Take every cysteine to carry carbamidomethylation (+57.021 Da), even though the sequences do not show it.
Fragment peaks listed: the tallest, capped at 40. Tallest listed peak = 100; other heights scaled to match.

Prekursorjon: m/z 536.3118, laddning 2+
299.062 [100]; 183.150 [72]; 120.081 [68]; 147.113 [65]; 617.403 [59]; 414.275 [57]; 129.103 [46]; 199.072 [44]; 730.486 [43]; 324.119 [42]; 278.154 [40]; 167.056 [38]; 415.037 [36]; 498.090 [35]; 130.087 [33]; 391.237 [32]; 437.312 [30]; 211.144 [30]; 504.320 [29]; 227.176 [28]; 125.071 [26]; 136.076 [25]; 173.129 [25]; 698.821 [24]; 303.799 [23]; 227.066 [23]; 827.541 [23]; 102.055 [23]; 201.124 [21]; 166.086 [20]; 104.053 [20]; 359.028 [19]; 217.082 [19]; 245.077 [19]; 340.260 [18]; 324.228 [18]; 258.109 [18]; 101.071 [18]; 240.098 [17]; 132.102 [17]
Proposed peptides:
  EDPLLLLMK	very strong
Modified residues: none | Calculated monoisotopic mass: 1070.6046 Da | Error: +4.2 ppm | Intensity explained: 47% | Backbone bonds with an ion: 7 of 8 | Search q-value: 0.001 | Residues the ladder does not order: E1-D2
Fragment annotation: {"a1": 102.06, "imm. M": 104.05, "y1-H2O": 129.10, "y1-NH3": 130.09, "y1": 147.11, "a2": 217.08, "b2-H2O": 227.07, "b2": 245.08, "y2": 278.15, "b3-H2O": 324.12, "internal PLL": 324.23, "internal LLL": 340.26, "y3": 391.24, "y7++": 414.28, "internal PLLL": 437.31, "y4": 504.32, "y5": 617.40, "y6": 730.49, "y7": 827.54}

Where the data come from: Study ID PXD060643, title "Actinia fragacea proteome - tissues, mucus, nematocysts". The sample was prepared from Actinia fragacea. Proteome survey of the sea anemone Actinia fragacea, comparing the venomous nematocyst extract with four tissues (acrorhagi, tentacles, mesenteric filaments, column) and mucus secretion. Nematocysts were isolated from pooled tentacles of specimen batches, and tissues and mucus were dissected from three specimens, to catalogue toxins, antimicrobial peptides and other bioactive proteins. Recorded for this sample: extract: SDT buffer protein extract, trypsin digest. Digestion was done with trypsin. Setup: Q Exactive HF, HCD.